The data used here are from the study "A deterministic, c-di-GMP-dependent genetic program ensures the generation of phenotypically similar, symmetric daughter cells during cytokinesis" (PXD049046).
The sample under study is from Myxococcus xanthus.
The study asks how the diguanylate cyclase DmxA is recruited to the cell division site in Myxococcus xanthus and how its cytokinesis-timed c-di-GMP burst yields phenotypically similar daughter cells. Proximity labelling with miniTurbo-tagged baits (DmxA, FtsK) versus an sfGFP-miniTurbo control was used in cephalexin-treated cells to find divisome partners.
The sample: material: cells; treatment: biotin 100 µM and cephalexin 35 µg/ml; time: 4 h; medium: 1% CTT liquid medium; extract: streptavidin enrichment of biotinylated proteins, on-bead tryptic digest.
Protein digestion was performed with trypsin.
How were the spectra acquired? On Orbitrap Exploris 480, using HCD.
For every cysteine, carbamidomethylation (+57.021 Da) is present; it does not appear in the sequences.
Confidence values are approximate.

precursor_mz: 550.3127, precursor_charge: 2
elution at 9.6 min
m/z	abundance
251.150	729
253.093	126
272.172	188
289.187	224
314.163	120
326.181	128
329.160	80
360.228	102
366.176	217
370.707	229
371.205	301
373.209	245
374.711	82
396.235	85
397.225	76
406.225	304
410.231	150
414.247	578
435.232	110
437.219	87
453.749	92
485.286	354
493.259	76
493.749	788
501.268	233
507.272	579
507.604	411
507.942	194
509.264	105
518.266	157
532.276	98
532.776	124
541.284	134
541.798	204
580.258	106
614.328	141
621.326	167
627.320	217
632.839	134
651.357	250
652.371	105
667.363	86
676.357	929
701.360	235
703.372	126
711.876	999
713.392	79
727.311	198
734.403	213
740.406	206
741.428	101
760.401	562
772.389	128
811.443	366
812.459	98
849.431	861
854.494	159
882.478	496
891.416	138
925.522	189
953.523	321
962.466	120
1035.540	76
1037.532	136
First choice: RVDQQLAAAK [confident, 99%]
Elemental formula: C46H82N16O15
Monoisotopic mass: 1098.6146 Da
Precursor error: -3.4 ppm
Explained intensity: 21%
Bonds covered: 6 of 9
Measured neutral mass: 1098.611 Da
Order not shown by the fragments: R1-D3
Annotated peaks: 289.187 (y3), 314.163 (b5^2), 360.228 (y4), 370.707 (b6^2), 371.205 (b3), 397.225 (b7-18^2), 406.225 (b7^2), 541.798 (precursor-17^2), 627.320 (b5), 740.406 (b6), 811.443 (b7), 882.478 (b8), 925.522 (y9-18), 953.523 (b9)